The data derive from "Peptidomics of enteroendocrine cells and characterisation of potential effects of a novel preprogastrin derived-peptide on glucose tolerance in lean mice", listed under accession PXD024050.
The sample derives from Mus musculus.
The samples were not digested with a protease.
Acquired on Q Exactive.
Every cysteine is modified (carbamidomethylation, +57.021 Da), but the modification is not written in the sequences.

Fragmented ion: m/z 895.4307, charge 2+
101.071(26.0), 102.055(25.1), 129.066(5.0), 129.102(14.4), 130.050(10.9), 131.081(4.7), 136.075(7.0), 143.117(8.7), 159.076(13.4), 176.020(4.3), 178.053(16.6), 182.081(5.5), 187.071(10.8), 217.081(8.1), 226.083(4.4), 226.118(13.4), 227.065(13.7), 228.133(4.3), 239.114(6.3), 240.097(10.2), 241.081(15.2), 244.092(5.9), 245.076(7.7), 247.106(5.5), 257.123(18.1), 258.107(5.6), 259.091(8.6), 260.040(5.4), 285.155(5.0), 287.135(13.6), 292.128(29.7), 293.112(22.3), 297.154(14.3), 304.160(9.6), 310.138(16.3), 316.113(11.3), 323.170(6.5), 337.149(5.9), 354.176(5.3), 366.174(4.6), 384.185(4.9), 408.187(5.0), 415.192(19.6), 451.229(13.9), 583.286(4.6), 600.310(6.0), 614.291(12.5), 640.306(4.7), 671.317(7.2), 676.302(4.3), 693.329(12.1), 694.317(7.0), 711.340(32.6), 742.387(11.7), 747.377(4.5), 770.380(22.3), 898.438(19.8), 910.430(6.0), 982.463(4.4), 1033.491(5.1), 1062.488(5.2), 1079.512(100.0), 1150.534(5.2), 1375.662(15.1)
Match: SAQQPQAPPQQYGVQY (99%)
Mods: none
Elemental formula: C79H116N22O26
Error: +2.1 ppm
Bond coverage: 8 of 15
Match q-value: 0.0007
From protein: TFG protein (Tfg, Q9Z1A1)
Protein's organism: Mus musculus
Measured neutral mass: 1788.847 Da
What each peak is: 182.081 y1 | 310.138 y2 | 982.463 y8 | 1079.512 y9 | 1375.662 y12 | 159.076 b2 | 287.135 b3 | 415.192 b4 | 640.306 b6 | 711.340 b7 | 292.128 y2-18 | 293.112 y2-17 | 1062.488 y9-17 | 693.329 b7-18 | 694.317 b7-17 | 131.081 a2 | 285.155 int. GVQ | 297.154 int. PQA | 323.170 int. PPQ | 354.176 int. QQP | 451.229 int. PPQQ | 614.291 int. PPQQY | 671.317 int. PPQQYG | 101.071 imm Q | 136.075 imm Y